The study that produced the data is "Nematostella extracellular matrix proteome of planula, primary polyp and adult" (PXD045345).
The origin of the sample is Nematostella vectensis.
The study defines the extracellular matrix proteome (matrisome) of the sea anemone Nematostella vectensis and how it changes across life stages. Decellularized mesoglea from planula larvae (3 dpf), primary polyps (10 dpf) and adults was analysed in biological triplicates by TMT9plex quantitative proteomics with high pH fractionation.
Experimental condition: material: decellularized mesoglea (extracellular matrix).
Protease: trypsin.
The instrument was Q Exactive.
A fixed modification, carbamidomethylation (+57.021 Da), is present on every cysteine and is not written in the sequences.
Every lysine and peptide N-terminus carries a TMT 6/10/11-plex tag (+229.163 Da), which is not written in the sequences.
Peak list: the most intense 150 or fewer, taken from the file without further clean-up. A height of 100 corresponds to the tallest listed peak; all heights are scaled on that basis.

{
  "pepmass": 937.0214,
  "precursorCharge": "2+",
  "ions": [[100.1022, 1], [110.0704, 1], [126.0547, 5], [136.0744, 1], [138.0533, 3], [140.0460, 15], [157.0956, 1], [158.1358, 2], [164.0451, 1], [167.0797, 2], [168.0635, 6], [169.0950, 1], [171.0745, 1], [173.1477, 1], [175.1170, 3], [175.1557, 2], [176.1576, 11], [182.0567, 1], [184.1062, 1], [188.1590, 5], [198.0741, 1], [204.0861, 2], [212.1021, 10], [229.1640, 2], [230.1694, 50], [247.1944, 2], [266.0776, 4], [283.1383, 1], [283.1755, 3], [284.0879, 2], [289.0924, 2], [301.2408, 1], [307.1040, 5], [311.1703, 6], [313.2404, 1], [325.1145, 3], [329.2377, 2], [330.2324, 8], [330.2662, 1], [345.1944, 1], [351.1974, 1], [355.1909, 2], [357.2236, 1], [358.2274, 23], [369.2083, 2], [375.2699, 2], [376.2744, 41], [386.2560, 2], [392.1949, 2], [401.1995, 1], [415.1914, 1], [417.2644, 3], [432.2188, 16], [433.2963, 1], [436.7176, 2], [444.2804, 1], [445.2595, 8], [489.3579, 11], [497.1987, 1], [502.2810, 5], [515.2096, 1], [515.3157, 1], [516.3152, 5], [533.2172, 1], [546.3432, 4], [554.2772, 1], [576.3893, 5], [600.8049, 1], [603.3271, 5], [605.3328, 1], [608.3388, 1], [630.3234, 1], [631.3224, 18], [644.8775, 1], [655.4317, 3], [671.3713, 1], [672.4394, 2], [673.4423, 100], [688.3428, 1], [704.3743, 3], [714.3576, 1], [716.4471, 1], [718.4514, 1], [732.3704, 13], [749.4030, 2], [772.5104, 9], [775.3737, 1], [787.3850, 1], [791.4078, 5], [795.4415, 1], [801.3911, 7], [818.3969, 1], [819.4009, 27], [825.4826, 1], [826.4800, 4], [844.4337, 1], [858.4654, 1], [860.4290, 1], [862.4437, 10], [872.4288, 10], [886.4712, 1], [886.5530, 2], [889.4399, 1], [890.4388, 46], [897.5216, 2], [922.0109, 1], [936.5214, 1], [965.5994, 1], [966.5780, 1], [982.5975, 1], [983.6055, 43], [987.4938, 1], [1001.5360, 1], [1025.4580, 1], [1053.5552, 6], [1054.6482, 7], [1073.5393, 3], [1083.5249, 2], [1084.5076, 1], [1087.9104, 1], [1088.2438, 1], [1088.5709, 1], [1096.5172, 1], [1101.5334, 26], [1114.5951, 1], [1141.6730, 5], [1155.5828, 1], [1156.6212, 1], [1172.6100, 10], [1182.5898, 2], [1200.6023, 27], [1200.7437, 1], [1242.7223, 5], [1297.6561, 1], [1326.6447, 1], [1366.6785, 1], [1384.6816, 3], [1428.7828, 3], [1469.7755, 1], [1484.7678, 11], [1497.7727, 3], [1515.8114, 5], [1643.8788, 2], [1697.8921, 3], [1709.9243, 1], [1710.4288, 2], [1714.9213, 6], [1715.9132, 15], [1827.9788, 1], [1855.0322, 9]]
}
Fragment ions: {"376.2744": "y1 +K", "489.3579": "y2 +I", "576.3893": "y3 +S", "673.4423": "y4 +P", "772.5104": "y5 +V", "886.5530": "y6 +N", "983.6055": "y7 +P", "1054.6482": "y8 +A", "1141.6730": "y9 +S", "1242.7223": "y10 +T", "1428.7828": "y12 +GE", "1515.8114": "y13 +S", "358.2274": "b1 +Q", "445.2595": "b2 +S", "502.2810": "b3 +G", "631.3224": "b4 +E", "732.3704": "b5 +T", "819.4009": "b6 +S", "890.4388": "b7 +A", "987.4938": "b8 +P", "1101.5334": "b9 +N", "1200.6023": "b10 +V", "1297.6561": "b11 +P", "1384.6816": "b12 +S", "1497.7727": "b13 +I", "655.4317": "y4-H2O", "965.5994": "y7-H2O", "966.5780": "y7-NH3", "749.4030": "y13-H2O^2", "714.3576": "b5-H2O", "801.3911": "b6-H2O", "872.4288": "b7-H2O", "1083.5249": "b9-H2O", "1084.5076": "b9-NH3", "1182.5898": "b10-H2O", "1366.6785": "b12-H2O", "330.2324": "a1", "417.2644": "a2", "603.3271": "a4", "704.3743": "a5", "791.4078": "a6", "862.4437": "a7", "1073.5393": "a9", "1172.6100": "a10", "1469.7755": "a13", "169.0950": "internal AP", "184.1062": "internal PN-CO", "212.1021": "internal PN", "283.1383": "internal APN", "311.1703": "internal PNV", "608.3388": "internal PNVPSI", "230.1694": "whole tag"}
Peptide call: QSGETSAPNVPSIK
Estimated confidence: 99%
Mass error: -4.0 ppm
Bonds covered: 13 of 13
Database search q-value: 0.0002
Protein match: Uncharacterized protein (NEMVEDRAFT_v1g20072, A7S3A8)
Neutral mass: 1872.028 Da
Order not fixed by the main ion series: none